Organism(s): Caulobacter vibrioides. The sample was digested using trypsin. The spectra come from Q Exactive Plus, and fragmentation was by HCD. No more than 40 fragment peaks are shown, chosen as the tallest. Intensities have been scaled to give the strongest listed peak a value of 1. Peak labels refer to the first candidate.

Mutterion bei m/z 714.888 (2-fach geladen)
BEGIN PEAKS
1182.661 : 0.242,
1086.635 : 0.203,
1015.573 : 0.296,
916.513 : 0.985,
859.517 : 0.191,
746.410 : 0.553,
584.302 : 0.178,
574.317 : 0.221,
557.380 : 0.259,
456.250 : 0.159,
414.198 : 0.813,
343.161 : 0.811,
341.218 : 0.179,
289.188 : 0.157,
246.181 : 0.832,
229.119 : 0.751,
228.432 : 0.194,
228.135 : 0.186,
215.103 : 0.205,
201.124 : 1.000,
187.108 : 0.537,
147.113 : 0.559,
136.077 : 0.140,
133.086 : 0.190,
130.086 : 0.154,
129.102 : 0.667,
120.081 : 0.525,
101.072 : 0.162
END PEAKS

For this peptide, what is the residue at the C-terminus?
Lysine (K)

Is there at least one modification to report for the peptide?
The answer is no.

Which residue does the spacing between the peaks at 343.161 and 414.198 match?
The spacing comes out at 71.037. That corresponds to alanine (A), residue mass 71.037.

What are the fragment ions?
y1 (147.113); y3 (289.188); y6 (574.317); y8 (746.410); y10 (916.513); y11 (1015.573); y12 (1086.635); b2 (215.103); b3 (343.161); b4 (414.198); b6 (584.302); y1-H2O (129.102); y1-NH3 (130.086); y2-NH3 (201.124); a2 (187.108); internal VQ (228.135); internal LD (229.119); internal AVAV (341.218); Q immonium (101.072)

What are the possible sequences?
DVQAVAVATGLDAAK [99%]

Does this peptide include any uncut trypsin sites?
Missed cleavages: none.

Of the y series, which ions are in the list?
y1, y3, y6, y8, y10, y11 and y12.